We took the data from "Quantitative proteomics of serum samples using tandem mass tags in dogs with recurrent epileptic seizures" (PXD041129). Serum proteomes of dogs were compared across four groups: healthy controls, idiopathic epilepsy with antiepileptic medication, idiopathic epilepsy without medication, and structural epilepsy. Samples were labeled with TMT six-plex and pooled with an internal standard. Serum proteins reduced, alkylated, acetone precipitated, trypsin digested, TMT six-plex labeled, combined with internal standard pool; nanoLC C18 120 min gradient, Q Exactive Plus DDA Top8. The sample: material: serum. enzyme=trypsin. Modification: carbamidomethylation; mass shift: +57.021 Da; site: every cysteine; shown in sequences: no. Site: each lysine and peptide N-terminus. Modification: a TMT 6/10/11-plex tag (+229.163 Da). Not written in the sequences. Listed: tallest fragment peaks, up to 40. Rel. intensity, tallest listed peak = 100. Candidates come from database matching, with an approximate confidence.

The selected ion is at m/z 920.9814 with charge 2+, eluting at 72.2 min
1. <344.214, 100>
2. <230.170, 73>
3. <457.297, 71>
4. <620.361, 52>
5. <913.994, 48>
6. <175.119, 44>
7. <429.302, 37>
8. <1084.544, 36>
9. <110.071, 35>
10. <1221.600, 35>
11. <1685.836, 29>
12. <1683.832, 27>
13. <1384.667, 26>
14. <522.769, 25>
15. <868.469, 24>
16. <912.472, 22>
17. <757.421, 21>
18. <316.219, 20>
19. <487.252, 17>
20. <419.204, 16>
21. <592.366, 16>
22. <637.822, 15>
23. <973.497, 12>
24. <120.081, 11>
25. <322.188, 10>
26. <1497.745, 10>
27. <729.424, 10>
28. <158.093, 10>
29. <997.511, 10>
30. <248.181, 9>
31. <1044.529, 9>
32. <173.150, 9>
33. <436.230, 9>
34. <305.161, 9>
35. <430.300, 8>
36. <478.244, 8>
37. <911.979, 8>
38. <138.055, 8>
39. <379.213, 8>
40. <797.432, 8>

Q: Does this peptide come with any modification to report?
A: No modification to report.

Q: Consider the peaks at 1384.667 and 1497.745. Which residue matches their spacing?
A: Here the gap is 113.078, a match for leucine or isoleucine (L/I) with its residue mass of 113.084.

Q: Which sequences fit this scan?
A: NLYHSEAFTINFR (prob. 99%)

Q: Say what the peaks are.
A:
175.119  y1 +R
322.188  y2 +F
436.230  y3 +N
797.432  y6 +FTI
868.469  y7 +A
997.511  y8 +E
1084.544  y9 +S
1221.600  y10 +H
1384.667  y11 +Y
1497.745  y12 +L
344.214  b1 +N
457.297  b2 +L
620.361  b3 +Y
757.421  b4 +H
973.497  b6 +SE
487.252  b6(2+)
1044.529  b7 +A
522.769  b7(2+)
158.093  y1-17
305.161  y2-17
419.204  y3-17
478.244  b6-18(2+)
637.822  b9-18(2+)
316.219  a1
429.302  a2
592.366  a3
729.424  a4
911.979  precursor-18(2+)
912.472  precursor-17(2+)
110.071  Imm-H
120.081  Imm-F
230.170  cleaved tag

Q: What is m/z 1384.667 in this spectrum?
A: The ion y11 accounts for m/z 1384.667: the last 11 residues (YHSEAFTINFR), charge 1+.

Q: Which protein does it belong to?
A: Serpin family A member 11 (A0A8C0N1B3), residues 160 to 172 (not unique: other genes encoding it, 1).